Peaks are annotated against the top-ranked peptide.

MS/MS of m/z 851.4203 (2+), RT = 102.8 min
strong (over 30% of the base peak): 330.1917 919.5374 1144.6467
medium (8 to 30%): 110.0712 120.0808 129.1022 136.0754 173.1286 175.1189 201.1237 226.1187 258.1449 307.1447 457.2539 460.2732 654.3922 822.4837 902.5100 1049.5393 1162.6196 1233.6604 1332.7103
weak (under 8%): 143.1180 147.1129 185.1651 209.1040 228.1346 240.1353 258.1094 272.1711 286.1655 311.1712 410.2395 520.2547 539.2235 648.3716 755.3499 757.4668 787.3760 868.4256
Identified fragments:
y1 +K 147.11
y2 +C(+57.02) 307.14
y4 +NV 520.25
b3 +GAE 258.11
b8 755.35
b9 +L 868.43
y1-H2O 129.10
imm(H) 110.07
imm(F) 120.08
Peptide call: GAEAFHAALNTVNVC(+57.02)K
Match probability: 90%
Chemical formula: C73H116N22O23S
Precursor error: -2.6 ppm
Share of listed intensity explained: 13%
Bond coverage: 6 of 15
Source protein: Probable acyl-CoA dehydrogenase FadE4 (fadE4, P96414)
Organism: Mycobacterium tuberculosis
Residues the ladder does not order: G1-E3, A4-A8, N10-V12, N13-V14
Probable second peptide in the scan: TVGLGMPQPPAPTLAPR/2 at m/z 851.97, with y1 175.12, b2 201.12, b3 258.14, y2 272.17, y6 654.39, y8 822.48, y9 919.54, y11 1144.65, y13 1332.71

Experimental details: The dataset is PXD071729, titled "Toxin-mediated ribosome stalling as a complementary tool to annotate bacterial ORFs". Derived from Mycobacterium tuberculosis H37Rv. The protease here was trypsin. Note that the instrument was Orbitrap Eclipse.